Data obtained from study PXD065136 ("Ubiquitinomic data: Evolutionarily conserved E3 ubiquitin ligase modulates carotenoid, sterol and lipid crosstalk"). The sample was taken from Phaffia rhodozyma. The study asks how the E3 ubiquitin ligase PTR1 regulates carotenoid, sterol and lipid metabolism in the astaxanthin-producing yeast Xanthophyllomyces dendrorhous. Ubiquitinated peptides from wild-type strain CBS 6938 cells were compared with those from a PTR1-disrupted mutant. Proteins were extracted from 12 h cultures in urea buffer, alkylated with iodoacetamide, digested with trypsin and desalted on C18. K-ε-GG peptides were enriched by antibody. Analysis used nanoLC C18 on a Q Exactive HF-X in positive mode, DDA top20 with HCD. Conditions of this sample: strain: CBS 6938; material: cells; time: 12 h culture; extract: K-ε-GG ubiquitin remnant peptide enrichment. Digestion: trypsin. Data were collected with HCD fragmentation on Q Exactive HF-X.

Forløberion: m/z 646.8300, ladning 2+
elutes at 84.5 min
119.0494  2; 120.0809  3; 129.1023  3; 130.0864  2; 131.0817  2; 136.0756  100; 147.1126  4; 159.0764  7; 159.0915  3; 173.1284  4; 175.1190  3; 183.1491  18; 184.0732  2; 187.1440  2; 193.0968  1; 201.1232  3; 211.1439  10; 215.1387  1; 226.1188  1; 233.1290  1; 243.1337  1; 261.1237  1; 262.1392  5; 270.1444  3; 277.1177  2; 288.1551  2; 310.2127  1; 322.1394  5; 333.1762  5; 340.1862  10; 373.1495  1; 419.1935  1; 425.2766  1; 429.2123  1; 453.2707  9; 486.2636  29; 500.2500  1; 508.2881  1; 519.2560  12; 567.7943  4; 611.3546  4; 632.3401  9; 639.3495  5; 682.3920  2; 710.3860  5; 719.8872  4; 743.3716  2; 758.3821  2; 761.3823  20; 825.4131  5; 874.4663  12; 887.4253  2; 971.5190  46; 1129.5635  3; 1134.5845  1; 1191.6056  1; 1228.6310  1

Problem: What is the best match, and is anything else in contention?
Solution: TGYPIELWADK 0.99

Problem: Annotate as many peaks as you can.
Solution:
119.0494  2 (none); 120.0809  3 (none); 129.1023  3 (y1-H2O); 130.0864  2 (y1-NH3); 131.0817  2 (a2); 136.0756  100 (immonium Y); 147.1126  4 (y1); 159.0764  7 (b2); 159.0915  3 (immonium W); 173.1284  4 (none); 175.1190  3 (none); 183.1491  18 (PI-CO internal); 184.0732  2 (none); 187.1440  2 (none); 193.0968  1 (none); 201.1232  3 (none); 211.1439  10 (PI internal); 215.1387  1 (IE-CO internal); 226.1188  1 (none); 233.1290  1 (YP-CO internal); 243.1337  1 (IE internal); 261.1237  1 (YP internal); 262.1392  5 (y2); 270.1444  3 (none); 277.1177  2 (none); 288.1551  2 (none); 310.2127  1 (none); 322.1394  5 (b3); 333.1762  5 (y3); 340.1862  10 (PIE internal); 373.1495  1 (WAD internal); 419.1935  1 (b4); 425.2766  1 (none); 429.2123  1 (ELW internal); 453.2707  9 (PIEL internal); 486.2636  29 (y8++); 500.2500  1 (ELWA internal); 508.2881  1 (none); 519.2560  12 (y4); 567.7943  4 (y9++); 611.3546  4 (none); 632.3401  9 (y5); 639.3495  5 (PIELW internal); 682.3920  2 (none); 710.3860  5 (PIELWA internal); 719.8872  4 (none); 743.3716  2 (y6-H2O); 758.3821  2 (none); 761.3823  20 (y6); 825.4131  5 (none); 874.4663  12 (y7); 887.4253  2 (none); 971.5190  46 (y8); 1129.5635  3 (none); 1134.5845  1 (y9); 1191.6056  1 (y10); 1228.6310  1 (none)